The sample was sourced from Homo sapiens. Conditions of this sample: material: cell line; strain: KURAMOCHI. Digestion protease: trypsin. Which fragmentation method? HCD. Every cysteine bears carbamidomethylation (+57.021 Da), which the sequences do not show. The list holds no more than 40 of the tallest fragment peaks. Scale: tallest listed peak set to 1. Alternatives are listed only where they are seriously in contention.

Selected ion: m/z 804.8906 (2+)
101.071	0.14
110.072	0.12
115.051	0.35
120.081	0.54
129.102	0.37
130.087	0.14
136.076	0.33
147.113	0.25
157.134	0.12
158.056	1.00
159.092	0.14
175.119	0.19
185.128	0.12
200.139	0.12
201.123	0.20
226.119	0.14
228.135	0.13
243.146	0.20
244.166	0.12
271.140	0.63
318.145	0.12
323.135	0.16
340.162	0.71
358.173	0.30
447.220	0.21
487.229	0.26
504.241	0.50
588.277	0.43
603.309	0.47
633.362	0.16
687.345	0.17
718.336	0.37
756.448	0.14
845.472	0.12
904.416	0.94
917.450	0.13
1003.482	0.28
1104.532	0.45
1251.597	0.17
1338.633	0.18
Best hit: [Carbamyl]-NISFTVWDVGGQDK 0.99
Mods: carbamylation on the N-terminus
Calculated mass: 1607.7580 Da
Intensity explained: 81%
Backbone bonds with an ion: 11 of 13
Neutral mass: 1607.767 Da
Order taken from the database: G11-D13
Fragment annotation:
101.071	0.14 "immonium Q"
110.072	0.12 "unknown"
115.051	0.35 "internal GG"
120.081	0.54 "immonium F"
129.102	0.37 "y(1)-H2O"
130.087	0.14 "y(1)-NH3"
136.076	0.33 "unknown"
147.113	0.25 "y(1)"
157.134	0.12 "unknown"
158.056	1.00 "b(1)"
159.092	0.14 "immonium W"
175.119	0.19 "unknown"
185.128	0.12 "unknown"
200.139	0.12 "unknown"
201.123	0.20 "internal IS"
226.119	0.14 "unknown"
228.135	0.13 "unknown"
243.146	0.20 "a(2)"
244.166	0.12 "unknown"
271.140	0.63 "b(2)"
318.145	0.12 "unknown"
323.135	0.16 "unknown"
340.162	0.71 "b(3)-H2O"
358.173	0.30 "b(3)"
447.220	0.21 "y(4)"
487.229	0.26 "b(4)-H2O"
504.241	0.50 "y(5)"
588.277	0.43 "b(5)-H2O"
603.309	0.47 "y(6)"
633.362	0.16 "unknown"
687.345	0.17 "b(6)-H2O"
718.336	0.37 "y(7)"
756.448	0.14 "unknown"
845.472	0.12 "unknown"
904.416	0.94 "y(8)"
917.450	0.13 "unknown"
1003.482	0.28 "y(9)"
1104.532	0.45 "y(10)"
1251.597	0.17 "y(11)"
1338.633	0.18 "y(12)"